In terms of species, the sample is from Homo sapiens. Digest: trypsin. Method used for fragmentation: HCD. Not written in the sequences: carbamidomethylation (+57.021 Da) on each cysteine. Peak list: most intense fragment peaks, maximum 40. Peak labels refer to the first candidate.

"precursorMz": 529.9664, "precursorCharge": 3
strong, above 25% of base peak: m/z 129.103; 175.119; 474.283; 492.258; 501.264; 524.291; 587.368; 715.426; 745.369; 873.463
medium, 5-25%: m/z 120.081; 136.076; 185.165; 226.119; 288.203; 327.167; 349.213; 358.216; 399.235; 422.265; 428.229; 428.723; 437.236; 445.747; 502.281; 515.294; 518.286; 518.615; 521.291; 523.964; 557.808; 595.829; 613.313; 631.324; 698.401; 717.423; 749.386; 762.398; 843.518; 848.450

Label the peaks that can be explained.
175.119 = y1 +R; 288.203 = y2 +L; 474.283 = y3 +W; 587.368 = y4 +L; 715.426 = y5 +Q; 358.216 = y5²⁺; 843.518 = y6 +K; 422.265 = y6²⁺; 399.235 = b3 +RLE; 631.324 = b5 +MT; 745.369 = b6 +N; 873.463 = b7 +K; 437.236 = b7²⁺; 501.264 = b8²⁺ +Q; 557.808 = b9²⁺ +L; 698.401 = y5-NH3; 521.291 = y8-NH3²⁺; 613.313 = b5-H2O; 428.229 = b7-H2O²⁺; 428.723 = b7-NH3²⁺; 492.258 = b8-H2O²⁺; 523.964 = precursor-H2O³⁺; 524.291 = precursor-NH3³⁺

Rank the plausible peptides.
RLEMTNKQLWLR
Posterior probability: 0.99

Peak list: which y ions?
y1, y2, y3, y4, y5 and y6.

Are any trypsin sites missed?
The number of missed sites is 2: after R1 and K7.

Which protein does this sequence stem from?
Transcription factor EB (TFEB, P19484), residues 304 to 315.

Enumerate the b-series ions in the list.
b3, b5, b6, b7, b8 and b9.